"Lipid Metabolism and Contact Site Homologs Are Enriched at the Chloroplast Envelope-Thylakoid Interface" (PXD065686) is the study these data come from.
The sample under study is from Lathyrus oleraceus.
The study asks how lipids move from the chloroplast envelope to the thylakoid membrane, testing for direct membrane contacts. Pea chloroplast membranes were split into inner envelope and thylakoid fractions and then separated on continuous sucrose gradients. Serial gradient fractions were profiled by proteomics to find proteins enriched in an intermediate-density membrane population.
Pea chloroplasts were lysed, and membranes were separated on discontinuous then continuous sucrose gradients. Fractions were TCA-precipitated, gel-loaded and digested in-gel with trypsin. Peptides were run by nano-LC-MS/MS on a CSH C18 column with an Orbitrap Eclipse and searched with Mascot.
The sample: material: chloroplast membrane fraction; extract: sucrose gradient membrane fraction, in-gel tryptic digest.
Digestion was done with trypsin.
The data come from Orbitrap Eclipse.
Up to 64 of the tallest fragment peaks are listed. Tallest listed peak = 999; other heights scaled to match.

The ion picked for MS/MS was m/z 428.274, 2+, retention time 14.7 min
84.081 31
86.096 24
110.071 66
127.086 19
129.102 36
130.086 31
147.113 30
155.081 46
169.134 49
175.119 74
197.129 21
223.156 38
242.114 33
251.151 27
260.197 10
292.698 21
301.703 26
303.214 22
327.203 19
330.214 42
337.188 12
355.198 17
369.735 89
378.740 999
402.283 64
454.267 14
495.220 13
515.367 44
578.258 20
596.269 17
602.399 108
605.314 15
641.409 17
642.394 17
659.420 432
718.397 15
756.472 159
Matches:
  VPGSIVKR, firm, 99%
PTMs: none
Chemical formula: C38H70N12O10
Calculated mass: 854.5338 Da
Cleavages seen: 7 of 7
Peaks accounted for: y7++ 378.74, y6 659.42, y7 756.47, y5 602.40, y7-H2O++ 369.74, y1 175.12, y3 402.28, a2 169.13, internal PG 155.08, y4 515.37, y6++ 330.21, internal PGS 242.11, K-NH3 immonium 84.08, y5++ 301.70, L/I immonium 86.10, y2 303.21, b2 197.13, y5-H2O++ 292.70, internal PG-CO 127.09, internal PGSI 355.20, y6-H2O 641.41, y6-NH3 642.39, b5 454.27
Likely co-fragmented peptide: HIDETLK, charge 2, m/z 428.23; its peaks: y1 147.11, b2 251.15, y2 260.20, b4 495.22, b5 596.27, y5 605.31, y6 718.40